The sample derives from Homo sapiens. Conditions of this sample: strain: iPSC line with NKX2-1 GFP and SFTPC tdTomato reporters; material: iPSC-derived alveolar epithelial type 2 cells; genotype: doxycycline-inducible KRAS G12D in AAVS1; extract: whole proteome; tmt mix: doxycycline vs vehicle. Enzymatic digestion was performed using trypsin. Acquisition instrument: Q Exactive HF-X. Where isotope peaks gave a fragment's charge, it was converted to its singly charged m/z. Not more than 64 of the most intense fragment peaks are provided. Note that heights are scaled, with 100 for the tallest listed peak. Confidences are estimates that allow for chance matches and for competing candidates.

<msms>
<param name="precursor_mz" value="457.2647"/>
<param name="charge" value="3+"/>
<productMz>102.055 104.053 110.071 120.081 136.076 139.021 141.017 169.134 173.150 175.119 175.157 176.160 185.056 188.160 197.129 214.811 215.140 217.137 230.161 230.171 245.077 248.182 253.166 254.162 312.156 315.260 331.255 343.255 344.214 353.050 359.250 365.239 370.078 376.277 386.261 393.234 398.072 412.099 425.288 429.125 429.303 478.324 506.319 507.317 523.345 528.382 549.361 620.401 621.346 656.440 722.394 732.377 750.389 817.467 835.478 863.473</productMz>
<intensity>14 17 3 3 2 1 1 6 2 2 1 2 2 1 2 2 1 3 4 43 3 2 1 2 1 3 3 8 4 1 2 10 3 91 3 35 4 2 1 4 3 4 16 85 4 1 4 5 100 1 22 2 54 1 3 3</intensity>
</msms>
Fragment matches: 376.28 -> y1 +K[+229.1629] | 507.32 -> y2 +M | 254.16 -> y2^2 | 620.40 -> y3 +L | 393.23 -> b1 +[+229.1629]-Y | 506.32 -> b2 +L | 621.35 -> b3 +D | 750.39 -> b4 +E | 863.47 -> b5 +L | 359.25 -> y1-17 | 732.38 -> b4-18 | 365.24 -> a1 | 478.32 -> a2 | 722.39 -> a4 | 835.48 -> a5 | 245.08 -> internal-DE | 102.06 -> immonium E | 104.05 -> immonium M | 136.08 -> immonium Y | 230.17 -> whole tag
Peptide matches: {"[+229.1629]-YLDELMK[+229.1629]": 0.99}
Modifications: a TMT 6/10/11-plex tag on the N-terminus and a TMT 6/10/11-plex tag on K7
Chemical formula: C57[13C]8H106N10[15N]2O17S
Calculated monoisotopic mass: 1368.7729 Da
Error: -0.4 ppm
Bond coverage: 6 of 6
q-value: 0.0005
From protein: Ras GTPase-activating-like protein IQGAP1 (IQGAP1, P46940)
Position in protein: 497-503
Protein's organism: Homo sapiens